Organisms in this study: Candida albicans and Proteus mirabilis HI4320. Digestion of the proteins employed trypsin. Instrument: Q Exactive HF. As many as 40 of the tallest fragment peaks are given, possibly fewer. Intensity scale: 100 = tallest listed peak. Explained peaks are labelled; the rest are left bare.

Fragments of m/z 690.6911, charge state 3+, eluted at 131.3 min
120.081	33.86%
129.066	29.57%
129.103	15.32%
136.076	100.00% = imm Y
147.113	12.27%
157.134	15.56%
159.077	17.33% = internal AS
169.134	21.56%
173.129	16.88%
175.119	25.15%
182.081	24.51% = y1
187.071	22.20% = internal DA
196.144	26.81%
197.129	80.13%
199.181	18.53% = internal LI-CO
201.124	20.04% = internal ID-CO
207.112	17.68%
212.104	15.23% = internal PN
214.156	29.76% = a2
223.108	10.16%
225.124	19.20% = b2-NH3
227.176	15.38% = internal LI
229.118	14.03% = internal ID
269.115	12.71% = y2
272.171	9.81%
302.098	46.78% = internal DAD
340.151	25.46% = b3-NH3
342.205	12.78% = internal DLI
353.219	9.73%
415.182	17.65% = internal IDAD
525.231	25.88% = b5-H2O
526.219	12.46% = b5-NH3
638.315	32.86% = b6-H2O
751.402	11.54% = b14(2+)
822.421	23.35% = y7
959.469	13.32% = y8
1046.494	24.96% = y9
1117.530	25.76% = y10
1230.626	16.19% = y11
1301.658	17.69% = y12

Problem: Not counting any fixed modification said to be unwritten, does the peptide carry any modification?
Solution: No, nothing to report.

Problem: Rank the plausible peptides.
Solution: QIDADLIAIASHRPNVSSY, secure, 99%